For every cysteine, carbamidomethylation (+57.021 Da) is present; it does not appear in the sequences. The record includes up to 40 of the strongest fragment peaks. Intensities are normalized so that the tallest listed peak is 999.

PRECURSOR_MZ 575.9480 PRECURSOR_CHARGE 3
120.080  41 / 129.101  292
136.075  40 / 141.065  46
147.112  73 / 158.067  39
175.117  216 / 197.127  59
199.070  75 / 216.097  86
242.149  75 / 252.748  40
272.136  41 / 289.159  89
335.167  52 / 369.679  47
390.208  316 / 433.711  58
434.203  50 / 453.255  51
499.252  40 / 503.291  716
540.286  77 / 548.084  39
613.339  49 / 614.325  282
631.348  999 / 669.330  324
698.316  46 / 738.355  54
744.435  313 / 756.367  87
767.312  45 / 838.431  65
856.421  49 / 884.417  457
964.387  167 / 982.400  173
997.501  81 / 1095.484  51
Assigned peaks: y1 +R = 175.117, y2 +N = 289.159, y3 +T = 390.208, y4 +L = 503.291, y5 +Q = 631.348, y6 +I = 744.435, b6 = 767.312, b8 +SQ = 982.400, b9 +I = 1095.484, y2-NH3 = 272.136, y5-H2O = 613.339, y5-NH3 = 614.325, b4-H3PO4 = 453.255, b5-H3PO4 = 540.286, b6-H3PO4 = 669.330, b6-H3PO4(2+) = 335.167, b7-H3PO4 = 756.367, b8-H3PO4 = 884.417, b8-H2O = 964.387, b9-H3PO4 = 997.501, b9-H3PO4(2+) = 499.252, int(SQ) = 216.097, int(QI) = 242.149
Match: S(+79.97)NRISESQIQLTNR (70%); alternatively SNRIS(+79.97)ESQIQLTNR (25%)
Neutral mass: 1724.822 Da

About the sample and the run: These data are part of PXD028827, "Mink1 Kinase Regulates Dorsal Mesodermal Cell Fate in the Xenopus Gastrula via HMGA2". The analysed material came from Xenopus tropicalis. Instrument: LTQ Orbitrap Elite.